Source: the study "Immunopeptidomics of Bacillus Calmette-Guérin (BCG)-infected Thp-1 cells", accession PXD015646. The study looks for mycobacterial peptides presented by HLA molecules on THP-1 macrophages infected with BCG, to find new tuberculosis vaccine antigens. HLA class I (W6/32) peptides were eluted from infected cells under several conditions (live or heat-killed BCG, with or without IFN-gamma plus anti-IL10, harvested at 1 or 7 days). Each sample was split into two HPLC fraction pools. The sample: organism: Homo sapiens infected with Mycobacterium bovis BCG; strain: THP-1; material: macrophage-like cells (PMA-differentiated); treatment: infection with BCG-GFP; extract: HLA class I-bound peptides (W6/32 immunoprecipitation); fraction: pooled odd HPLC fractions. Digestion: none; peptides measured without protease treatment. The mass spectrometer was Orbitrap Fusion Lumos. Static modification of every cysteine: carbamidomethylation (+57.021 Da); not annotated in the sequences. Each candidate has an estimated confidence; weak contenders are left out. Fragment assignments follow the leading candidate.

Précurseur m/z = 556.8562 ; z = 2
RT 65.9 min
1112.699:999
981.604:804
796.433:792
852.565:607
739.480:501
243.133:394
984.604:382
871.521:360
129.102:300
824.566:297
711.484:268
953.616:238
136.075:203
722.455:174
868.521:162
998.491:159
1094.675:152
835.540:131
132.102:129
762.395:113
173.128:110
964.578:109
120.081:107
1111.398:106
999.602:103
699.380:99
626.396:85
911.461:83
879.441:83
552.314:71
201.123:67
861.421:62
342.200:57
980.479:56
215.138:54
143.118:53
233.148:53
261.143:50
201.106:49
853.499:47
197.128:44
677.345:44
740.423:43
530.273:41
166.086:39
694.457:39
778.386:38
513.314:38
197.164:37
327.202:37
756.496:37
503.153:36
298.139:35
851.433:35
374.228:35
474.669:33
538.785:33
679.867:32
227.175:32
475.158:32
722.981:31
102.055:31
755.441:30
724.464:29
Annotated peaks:
ion	m/z
y1 +L	132.102
y2 +E	261.143
y3 +L	374.228
y6 +RLI	756.496
y7 +D	871.521
y8 +I	984.604
b4	513.314
b5 +L	626.396
b6 +I	739.480
b7 +L	852.565
b8 +E	981.604
y2-H2O	243.133
b6-NH3	722.455
b7-NH3	835.540
b8-NH3	964.578
a6	711.484
a7	824.566
a8	953.616
parent	1112.699
internal LI	227.175
immonium E	102.055
Best candidate: KIDRLILEL
Posterior probability: 0.60
Other contenders: KLDRLLLEL - 0.35
Measured neutral mass: 1111.698 Da